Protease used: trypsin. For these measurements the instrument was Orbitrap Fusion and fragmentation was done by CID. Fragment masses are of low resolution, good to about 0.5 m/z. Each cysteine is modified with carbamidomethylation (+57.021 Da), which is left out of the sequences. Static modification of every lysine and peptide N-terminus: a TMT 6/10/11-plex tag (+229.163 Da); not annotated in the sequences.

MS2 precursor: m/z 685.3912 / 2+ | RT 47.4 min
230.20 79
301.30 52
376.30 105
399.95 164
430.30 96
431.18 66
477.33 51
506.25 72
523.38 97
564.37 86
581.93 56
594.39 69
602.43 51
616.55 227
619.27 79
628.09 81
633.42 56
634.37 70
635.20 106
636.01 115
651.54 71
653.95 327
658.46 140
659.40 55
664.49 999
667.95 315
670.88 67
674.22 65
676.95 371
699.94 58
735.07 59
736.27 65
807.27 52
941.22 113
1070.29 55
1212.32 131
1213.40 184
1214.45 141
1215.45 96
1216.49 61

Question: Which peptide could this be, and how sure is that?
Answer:
- AEGFTASTK | 0.99

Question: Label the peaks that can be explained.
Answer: 376.30 -> y1; 477.33 -> y2; 564.37 -> y3; 301.30 -> b1; 430.30 -> b2; 634.37 -> b4

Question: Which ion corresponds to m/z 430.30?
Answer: m/z 430.30 corresponds to b2, i.e. the first 2 residues (AE), charge 1+.